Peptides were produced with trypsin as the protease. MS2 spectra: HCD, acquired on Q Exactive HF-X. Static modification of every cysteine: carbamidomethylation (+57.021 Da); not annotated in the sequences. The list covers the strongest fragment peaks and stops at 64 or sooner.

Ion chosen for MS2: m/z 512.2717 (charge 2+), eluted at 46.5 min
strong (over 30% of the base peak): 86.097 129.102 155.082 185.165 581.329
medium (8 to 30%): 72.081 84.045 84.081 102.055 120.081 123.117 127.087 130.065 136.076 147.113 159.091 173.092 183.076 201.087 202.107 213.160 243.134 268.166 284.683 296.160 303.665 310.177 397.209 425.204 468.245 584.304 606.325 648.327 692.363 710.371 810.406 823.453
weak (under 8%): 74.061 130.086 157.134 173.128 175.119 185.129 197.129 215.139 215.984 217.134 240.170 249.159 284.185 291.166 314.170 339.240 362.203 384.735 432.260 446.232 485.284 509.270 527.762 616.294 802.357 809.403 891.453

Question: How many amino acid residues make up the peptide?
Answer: Peptide length = 9 residues.

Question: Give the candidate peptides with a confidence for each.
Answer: EALEIASYK
Assignment confidence: firm

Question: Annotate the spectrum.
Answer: 84.045 immonium E-18, 84.081 immonium K-17, 86.097 immonium L/I, 102.055 a1, 129.102 y1-18, 130.086 y1-17, 136.076 immonium Y, 147.113 y1, 157.134 internal-AL-28, 173.092 a2, 183.076 b2-18, 185.129 internal-AL, 201.087 b2, 215.139 internal-LE-28, 243.134 internal-LE, 291.166 y5^2, 296.160 b3-18, 310.177 y2, 314.170 b3, 397.209 y3, 425.204 b4-18, 468.245 y4, 581.329 y5, 692.363 y6-18, 710.371 y6, 823.453 y7
Likely interfering peptide: GPLVIYDKSEGISR (3+, m/z 511.95): 155.082 b2, 175.119 y1, 268.166 b3, 432.260 y4, 648.327 y6, 891.453 y8